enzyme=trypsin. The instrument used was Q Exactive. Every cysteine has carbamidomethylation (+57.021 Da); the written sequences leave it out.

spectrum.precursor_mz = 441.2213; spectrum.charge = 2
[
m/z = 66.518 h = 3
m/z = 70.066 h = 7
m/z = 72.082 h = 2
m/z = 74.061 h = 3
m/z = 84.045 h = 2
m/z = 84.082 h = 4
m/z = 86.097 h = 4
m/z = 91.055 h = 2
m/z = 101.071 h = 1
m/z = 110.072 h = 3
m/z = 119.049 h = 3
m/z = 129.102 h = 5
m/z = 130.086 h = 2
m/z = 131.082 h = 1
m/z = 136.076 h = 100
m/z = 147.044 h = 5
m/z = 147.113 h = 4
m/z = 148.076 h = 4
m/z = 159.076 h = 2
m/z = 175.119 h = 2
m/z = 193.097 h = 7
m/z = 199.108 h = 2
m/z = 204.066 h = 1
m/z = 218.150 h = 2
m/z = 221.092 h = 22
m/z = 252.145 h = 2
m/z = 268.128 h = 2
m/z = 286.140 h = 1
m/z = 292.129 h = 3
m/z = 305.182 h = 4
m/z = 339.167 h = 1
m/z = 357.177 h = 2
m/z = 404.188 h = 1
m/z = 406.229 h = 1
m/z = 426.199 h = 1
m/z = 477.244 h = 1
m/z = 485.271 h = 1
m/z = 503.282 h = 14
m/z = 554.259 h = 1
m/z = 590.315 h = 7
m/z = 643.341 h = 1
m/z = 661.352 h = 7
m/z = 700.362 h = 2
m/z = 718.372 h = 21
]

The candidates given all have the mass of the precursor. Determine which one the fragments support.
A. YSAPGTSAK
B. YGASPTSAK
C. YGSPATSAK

Choice B, YGASPTSAK. Totals of matched b and y ions: 5 for A, 11 for B and 7 for C.

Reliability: very strong, 99%
What each peak is: 136.076 [imm Y]; 221.092 [b2]; 718.372 [y8]; 503.282 [y5]; 193.097 [a2]; 70.066 [imm P]; 590.315 [y6]; 661.352 [y7]; 129.102 [y1-H2O]; 305.182 [y3]; 147.113 [y1]; 84.082 [imm K-NH3]; 292.129 [b3]; 74.061 [imm T]; 130.086 [y1-NH3]; 268.128 [internal SPT-H2O]; 700.362 [y8-H2O]; 199.108 [internal PT]; 357.177 [internal ASPT]; 218.150 [y2]; 252.145 [y5++]; 159.076 [internal AS]; 131.082 [internal AS-CO]; 643.341 [y7-H2O]; 485.271 [y5-H2O]; 406.229 [y4]; 286.140 [internal SPT]